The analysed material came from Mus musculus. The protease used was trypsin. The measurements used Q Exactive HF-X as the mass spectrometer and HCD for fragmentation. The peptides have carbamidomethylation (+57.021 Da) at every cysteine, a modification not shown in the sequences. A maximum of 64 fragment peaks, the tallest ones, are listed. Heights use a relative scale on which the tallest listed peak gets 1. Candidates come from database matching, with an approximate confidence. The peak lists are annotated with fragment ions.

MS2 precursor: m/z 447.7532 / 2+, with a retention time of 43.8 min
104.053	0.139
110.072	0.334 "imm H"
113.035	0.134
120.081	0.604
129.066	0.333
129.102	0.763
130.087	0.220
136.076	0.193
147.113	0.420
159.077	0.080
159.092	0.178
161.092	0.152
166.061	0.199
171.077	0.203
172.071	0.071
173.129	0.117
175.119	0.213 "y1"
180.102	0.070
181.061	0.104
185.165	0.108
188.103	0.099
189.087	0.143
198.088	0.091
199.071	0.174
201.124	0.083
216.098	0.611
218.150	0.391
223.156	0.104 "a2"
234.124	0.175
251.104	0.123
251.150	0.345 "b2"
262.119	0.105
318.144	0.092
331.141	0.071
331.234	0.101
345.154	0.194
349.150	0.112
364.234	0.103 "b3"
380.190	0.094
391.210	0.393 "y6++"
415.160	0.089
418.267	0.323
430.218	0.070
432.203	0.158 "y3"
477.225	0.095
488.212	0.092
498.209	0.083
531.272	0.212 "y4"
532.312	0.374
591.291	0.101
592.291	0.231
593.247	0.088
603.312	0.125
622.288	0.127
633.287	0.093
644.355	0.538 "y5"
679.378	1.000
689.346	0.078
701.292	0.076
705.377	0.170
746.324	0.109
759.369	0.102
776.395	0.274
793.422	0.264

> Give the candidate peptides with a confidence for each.
IHLVPCR
Certainty: 99%

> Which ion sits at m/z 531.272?
The peak at m/z 531.272 is assigned to y4, which represents the last 4 residues (VPCR), charge 1+.

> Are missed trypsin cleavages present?
No missed sites.